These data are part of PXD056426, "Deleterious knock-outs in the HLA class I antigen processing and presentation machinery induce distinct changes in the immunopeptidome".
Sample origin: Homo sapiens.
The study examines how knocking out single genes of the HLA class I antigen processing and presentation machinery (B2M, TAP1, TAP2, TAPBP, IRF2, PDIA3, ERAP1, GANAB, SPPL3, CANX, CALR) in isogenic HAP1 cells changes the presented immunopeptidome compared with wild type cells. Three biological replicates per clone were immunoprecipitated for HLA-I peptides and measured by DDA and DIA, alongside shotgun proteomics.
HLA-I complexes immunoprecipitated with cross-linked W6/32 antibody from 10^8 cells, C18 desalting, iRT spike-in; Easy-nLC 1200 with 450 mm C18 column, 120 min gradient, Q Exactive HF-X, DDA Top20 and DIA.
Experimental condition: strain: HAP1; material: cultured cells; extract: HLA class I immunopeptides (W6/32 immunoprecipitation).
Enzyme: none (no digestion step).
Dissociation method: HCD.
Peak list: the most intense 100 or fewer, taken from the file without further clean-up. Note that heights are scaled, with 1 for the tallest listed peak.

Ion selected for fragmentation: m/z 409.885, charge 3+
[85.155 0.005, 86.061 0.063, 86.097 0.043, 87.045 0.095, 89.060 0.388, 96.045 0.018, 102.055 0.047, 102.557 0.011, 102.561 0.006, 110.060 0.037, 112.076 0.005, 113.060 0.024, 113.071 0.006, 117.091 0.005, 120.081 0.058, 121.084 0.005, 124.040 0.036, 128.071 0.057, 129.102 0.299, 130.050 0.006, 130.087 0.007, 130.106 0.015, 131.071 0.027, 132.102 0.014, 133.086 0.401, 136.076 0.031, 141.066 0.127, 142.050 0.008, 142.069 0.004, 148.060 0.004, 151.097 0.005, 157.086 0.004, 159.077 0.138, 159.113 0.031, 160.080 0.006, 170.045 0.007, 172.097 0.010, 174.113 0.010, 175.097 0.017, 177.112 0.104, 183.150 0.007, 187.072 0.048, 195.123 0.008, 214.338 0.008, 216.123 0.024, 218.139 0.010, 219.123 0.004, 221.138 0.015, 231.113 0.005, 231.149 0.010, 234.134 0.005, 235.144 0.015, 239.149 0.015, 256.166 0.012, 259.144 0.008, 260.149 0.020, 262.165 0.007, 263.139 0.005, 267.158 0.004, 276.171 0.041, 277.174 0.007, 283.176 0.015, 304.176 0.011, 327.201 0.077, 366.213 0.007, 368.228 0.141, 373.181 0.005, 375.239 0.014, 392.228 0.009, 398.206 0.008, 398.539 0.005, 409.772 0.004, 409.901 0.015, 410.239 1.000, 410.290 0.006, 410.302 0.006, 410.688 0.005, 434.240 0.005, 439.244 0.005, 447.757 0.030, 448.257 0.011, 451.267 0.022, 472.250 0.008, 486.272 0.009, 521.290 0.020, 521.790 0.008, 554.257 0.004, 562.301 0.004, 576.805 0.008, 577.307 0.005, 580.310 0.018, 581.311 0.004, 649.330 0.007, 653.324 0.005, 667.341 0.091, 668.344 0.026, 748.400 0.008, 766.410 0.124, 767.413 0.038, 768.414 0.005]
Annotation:
mz,ion
132.102,y1
451.267,y3
580.310,y4
667.341,y5
766.410,y6
447.757,y7(2+)
521.290,y8(2+)
187.072,b2
434.240,y3-NH3
562.301,y4-H2O
649.330,y5-H2O
748.400,y6-H2O
439.244,y7-NH3(2+)
576.805,y9-H2O(2+)
159.077,a2
373.181,int(SER)
375.239,int(FKV)
472.250,int(VSER)
86.097,immonium L/I
102.055,immonium E
120.081,immonium F
136.076,immonium Y
121.084,immonium F iso1
160.080,a2 iso1
448.257,y7(2+) iso1
521.790,y8(2+) iso1
577.307,y9-H2O(2+) iso1
581.311,y4 iso1
668.344,y5 iso1
767.413,y6 iso1
768.414,y6 iso2
Match: GEFKVSERYL
Assignment confidence: firm
Modifications: none | Molecular formula: C56H86N14O17 | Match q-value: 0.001 | Protein: Branched-chain-amino-acid aminotransferase, cytosolic (BCAT1, P54687) | Position in protein: 302-311 | Residues whose order the peaks leave open: G1-E2, R8-Y9